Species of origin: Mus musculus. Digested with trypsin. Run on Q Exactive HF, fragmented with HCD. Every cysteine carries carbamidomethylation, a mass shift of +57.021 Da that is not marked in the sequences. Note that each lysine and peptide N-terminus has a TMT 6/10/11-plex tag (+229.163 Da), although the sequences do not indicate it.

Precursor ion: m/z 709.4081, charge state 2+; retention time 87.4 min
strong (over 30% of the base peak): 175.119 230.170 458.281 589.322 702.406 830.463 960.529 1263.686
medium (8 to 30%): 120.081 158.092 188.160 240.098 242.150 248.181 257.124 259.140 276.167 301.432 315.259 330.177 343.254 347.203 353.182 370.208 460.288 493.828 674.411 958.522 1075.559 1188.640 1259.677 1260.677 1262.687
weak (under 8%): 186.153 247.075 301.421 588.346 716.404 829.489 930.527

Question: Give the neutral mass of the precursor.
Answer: Neutral mass: 1416.802 Da; formula: (m/z − 1.00728) × 2.

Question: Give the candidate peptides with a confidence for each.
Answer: LDMLQQIATR - 99%

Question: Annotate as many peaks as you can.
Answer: 175.12 -> y1; 276.17 -> y2; 347.20 -> y3; 460.29 -> y4; 588.35 -> y5; 716.40 -> y6; 829.49 -> y7; 960.53 -> y8; 1075.56 -> y9; 343.25 -> b1; 458.28 -> b2; 589.32 -> b3; 702.41 -> b4; 830.46 -> b5; 958.52 -> b6; 158.09 -> y1-NH3; 259.14 -> y2-NH3; 330.18 -> y3-NH3; 315.26 -> a1; 674.41 -> a4; 930.53 -> a6; 242.15 -> int. LQ; 247.08 -> int. DM; 257.12 -> int. QQ; 370.21 -> int. LQQ; 230.17 -> whole tag

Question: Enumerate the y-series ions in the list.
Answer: y1, y2, y3, y4, y5, y6, y7, y8 and y9.

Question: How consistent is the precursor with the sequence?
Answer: Expected m/z 709.4054; deviation +3.9 ppm.

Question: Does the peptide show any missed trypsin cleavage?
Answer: Zero.